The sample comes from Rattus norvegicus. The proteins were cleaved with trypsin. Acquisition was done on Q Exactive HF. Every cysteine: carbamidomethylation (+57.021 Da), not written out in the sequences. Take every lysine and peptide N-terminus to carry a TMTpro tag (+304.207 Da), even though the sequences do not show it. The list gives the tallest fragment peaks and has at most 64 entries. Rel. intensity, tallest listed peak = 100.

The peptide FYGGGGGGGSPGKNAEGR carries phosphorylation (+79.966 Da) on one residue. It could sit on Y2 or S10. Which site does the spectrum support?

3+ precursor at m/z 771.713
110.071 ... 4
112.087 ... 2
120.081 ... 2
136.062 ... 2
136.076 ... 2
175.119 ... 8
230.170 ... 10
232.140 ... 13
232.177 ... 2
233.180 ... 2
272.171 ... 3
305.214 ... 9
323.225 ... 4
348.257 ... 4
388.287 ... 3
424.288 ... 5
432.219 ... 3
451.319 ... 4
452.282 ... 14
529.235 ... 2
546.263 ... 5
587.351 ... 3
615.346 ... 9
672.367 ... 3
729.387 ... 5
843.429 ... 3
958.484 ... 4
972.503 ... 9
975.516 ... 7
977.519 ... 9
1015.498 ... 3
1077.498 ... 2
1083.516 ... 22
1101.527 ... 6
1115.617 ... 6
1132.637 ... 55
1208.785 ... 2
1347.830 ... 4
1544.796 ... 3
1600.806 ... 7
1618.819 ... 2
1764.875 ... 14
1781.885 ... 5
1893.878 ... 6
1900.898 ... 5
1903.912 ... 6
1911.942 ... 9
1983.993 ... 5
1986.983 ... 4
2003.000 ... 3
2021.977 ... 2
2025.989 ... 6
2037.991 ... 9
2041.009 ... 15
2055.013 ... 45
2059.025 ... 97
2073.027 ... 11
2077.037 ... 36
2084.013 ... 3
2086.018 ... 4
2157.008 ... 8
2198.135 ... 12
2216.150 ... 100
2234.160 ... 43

Judged by b2 at 615.346, b4 at 729.387 and b6 at 843.429, the fit is to S10 and not to Y2. The peptide is FYGGGGGGGS(ph)PGKNAEGR, with the modification on S10.

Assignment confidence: 99%
Matched peaks: 175.119 y1 | 232.140 y2 | 432.219 y4 | 546.263 y5 | 1132.637 y8 | 452.282 b1 | 615.346 b2 | 672.367 b3 | 729.387 b4 | 843.429 b6 | 529.235 y5-NH3 | 1115.617 y8-NH3 | 1600.806 y16-H3PO4 | 1083.516 b10-H3PO4 | 424.288 a1 | 587.351 a2 | 112.087 R-NH3 immonium | 120.081 F immonium | 136.076 Y immonium | 305.214 whole tag